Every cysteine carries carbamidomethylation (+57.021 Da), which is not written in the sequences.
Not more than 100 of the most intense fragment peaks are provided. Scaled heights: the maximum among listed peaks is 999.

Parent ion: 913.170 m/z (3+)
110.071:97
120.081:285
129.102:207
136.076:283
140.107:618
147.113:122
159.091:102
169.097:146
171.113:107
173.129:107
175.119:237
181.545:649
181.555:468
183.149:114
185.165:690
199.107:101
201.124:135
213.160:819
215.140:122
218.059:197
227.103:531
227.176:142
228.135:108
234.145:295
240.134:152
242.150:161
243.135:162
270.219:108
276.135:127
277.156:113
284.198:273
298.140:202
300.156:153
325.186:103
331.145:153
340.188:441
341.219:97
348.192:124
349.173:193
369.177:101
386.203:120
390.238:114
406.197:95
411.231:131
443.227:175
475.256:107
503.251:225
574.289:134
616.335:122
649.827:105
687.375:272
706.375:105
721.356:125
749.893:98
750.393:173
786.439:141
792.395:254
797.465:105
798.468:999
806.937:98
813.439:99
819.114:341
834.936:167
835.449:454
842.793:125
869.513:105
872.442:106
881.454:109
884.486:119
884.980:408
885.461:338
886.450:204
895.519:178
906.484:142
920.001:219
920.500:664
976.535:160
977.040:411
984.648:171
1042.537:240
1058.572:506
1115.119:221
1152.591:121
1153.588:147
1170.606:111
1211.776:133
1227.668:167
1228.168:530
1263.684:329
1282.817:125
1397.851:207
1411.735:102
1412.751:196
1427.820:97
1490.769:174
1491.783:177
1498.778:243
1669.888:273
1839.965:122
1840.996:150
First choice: IVAPELYIAVGISGAIQHLAGMK(+56.03)DSK (very likely, 90%)
Mods: propionylation on K23 | Explained intensity: 35% | Order not fixed by the main ion series: I1-V2, P4-Y7, G11-I12, G14-I16, H18-L19, G21-K23
Peak assignments:
m/z 110.07: imm(H)
m/z 129.10: y1-18
m/z 136.08: imm(Y)
m/z 147.11: y1
m/z 185.17: a2
m/z 213.16: b2
m/z 228.14: int(AVG)
m/z 234.15: y2
m/z 242.15: int(GAI)
m/z 284.20: b3
m/z 298.14: int(APE)
m/z 340.19: int(PEL)
m/z 341.22: int(IAVG)
m/z 348.19: int(YIA)
m/z 349.17: y3
m/z 390.24: int(LYI)
m/z 406.20: int(ELY)
m/z 503.25: int(PELY)
m/z 616.34: int(PELYI)
m/z 687.38: int(PELYIA)
m/z 706.38: y13^2
m/z 721.36: y6
m/z 749.89: y14^2
m/z 750.39: y14^2+i
m/z 786.44: b7
m/z 792.40: y7
m/z 834.94: y16^2
m/z 884.49: y17^2
m/z 920.00: y18^2
m/z 976.54: y19^2
m/z 1042.54: y9
m/z 1152.59: y10-18
m/z 1153.59: y10-17
m/z 1170.61: y10
m/z 1227.67: y23^2
m/z 1411.74: y13
m/z 1498.78: y14

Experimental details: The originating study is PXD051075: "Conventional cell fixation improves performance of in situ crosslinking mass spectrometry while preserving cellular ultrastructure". Organisms in this study: Escherichia coli and Homo sapiens. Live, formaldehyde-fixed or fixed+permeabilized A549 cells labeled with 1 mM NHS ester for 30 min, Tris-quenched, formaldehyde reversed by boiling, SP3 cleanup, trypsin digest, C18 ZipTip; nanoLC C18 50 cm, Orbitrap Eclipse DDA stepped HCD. The peptides result from digestion with trypsin. Instrument: Orbitrap Eclipse (fragmentation by HCD).